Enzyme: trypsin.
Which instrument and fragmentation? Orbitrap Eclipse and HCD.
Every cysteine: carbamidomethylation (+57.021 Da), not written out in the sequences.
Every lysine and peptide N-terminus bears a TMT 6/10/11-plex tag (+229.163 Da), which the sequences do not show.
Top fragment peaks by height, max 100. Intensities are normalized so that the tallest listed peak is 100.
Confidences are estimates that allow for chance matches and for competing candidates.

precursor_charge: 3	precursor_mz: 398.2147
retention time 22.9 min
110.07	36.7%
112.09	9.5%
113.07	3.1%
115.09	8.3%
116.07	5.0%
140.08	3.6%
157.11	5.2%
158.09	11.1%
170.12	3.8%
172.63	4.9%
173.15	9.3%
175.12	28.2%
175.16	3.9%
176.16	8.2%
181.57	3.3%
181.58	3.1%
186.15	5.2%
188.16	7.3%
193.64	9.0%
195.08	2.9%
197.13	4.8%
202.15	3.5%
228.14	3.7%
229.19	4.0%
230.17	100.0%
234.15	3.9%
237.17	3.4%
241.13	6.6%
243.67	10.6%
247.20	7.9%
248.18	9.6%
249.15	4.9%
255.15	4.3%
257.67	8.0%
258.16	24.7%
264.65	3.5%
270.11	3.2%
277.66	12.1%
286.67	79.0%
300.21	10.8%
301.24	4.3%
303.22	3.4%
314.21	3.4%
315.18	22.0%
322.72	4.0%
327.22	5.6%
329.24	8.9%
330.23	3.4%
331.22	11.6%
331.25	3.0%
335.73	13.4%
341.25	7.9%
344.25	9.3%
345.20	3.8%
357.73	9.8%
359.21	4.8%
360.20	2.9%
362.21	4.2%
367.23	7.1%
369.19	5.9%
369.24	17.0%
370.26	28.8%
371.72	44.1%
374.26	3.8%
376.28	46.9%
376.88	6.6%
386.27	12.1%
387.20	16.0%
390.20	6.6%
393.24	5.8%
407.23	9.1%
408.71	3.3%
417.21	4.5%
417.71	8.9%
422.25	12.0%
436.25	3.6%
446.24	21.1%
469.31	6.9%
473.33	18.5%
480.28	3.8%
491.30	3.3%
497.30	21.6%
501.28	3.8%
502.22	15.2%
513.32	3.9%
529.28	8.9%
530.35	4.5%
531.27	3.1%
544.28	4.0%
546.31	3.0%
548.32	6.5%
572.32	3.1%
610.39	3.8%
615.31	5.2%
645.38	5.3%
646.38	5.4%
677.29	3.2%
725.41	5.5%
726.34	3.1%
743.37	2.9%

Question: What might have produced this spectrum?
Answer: RQLDEM[+15.9949]R
P(correct): 99%
Alternative assignments: n/a

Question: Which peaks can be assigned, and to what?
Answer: 112.09 -> immonium R-NH3, 157.11 -> y1-H2O, 158.09 -> y1-NH3, 175.12 -> y1, 193.64 -> b1(2+), 230.17 -> intact tag, 249.15 -> b2-NH3(2+), 257.67 -> b2(2+), 258.16 -> y2-CH4SO, 314.21 -> b3(2+), 371.72 -> b4(2+), 376.88 -> parent-CH4SO(3+), 386.27 -> b1, 387.20 -> y3-CH4SO, 436.25 -> b5(2+), 497.30 -> b2-NH3, 502.22 -> y4-CH4SO, 610.39 -> b3-NH3, 615.31 -> y5-CH4SO, 725.41 -> b4-NH3, 743.37 -> y6-CH4SO